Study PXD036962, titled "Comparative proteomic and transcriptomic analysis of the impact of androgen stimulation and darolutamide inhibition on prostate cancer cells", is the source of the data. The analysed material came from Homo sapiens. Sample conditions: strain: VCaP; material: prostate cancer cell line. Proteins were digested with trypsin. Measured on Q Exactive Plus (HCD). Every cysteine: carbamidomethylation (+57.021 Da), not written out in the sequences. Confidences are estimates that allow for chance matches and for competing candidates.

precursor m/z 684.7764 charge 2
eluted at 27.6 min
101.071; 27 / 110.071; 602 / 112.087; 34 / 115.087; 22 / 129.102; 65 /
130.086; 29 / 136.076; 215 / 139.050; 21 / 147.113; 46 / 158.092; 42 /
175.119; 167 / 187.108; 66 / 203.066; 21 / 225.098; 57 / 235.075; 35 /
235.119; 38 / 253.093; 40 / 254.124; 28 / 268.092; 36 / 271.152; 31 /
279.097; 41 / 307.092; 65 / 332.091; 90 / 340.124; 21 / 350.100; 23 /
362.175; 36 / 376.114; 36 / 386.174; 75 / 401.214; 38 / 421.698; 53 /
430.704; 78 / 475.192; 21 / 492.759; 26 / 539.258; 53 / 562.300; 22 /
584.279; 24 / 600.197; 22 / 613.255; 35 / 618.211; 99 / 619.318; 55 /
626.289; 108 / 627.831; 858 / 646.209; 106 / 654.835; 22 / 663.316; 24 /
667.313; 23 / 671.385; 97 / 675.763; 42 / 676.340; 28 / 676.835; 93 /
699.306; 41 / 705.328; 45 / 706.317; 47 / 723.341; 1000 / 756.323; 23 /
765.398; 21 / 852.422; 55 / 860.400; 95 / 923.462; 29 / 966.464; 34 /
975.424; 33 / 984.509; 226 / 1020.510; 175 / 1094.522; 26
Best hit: [Formyl]-DYSDHPSGGSYR
Posterior probability: 0.85
Competing matches: none in contention
Monoisotopic mass: 1367.5378 Da
Precursor error: +0.3 ppm
Annotation:
101.071; 27 = unassigned / 110.071; 602 = Imm-H / 112.087; 34 = Imm-R-NH3 / 115.087; 22 = unassigned / 129.102; 65 = unassigned /
130.086; 29 = unassigned / 136.076; 215 = Imm-Y / 139.050; 21 = unassigned / 147.113; 46 = unassigned / 158.092; 42 = y(1)-NH3 /
175.119; 167 = y(1) / 187.108; 66 = unassigned / 203.066; 21 = internal SD / 225.098; 57 = internal DH-CO / 235.075; 35 = unassigned /
235.119; 38 = internal HP / 253.093; 40 = internal DH / 254.124; 28 = unassigned / 268.092; 36 = unassigned / 271.152; 31 = unassigned /
279.097; 41 = a(2) / 307.092; 65 = b(2) / 332.091; 90 = unassigned / 340.124; 21 = internal SDH / 350.100; 23 = unassigned /
362.175; 36 = y(7)^2 / 376.114; 36 = b(3)-H2O / 386.174; 75 = unassigned / 401.214; 38 = unassigned / 421.698; 53 = y(8)-H2O^2 /
430.704; 78 = y(8)^2 / 475.192; 21 = unassigned / 492.759; 26 = unassigned / 539.258; 53 = y(5) / 562.300; 22 = unassigned /
584.279; 24 = unassigned / 600.197; 22 = unassigned / 613.255; 35 = unassigned / 618.211; 99 = a(5) / 619.318; 55 = unassigned /
626.289; 108 = y(6) / 627.831; 858 = unassigned / 646.209; 106 = b(5) / 654.835; 22 = unassigned / 663.316; 24 = unassigned /
667.313; 23 = unassigned / 671.385; 97 = unassigned / 675.763; 42 = precursor-H2O^2 / 676.340; 28 = unassigned / 676.835; 93 = unassigned /
699.306; 41 = unassigned / 705.328; 45 = y(7)-H2O / 706.317; 47 = y(7)-NH3 / 723.341; 1000 = y(7) / 756.323; 23 = unassigned /
765.398; 21 = unassigned / 852.422; 55 = unassigned / 860.400; 95 = y(8) / 923.462; 29 = unassigned / 966.464; 34 = unassigned /
975.424; 33 = y(9) / 984.509; 226 = unassigned / 1020.510; 175 = unassigned / 1094.522; 26 = unassigned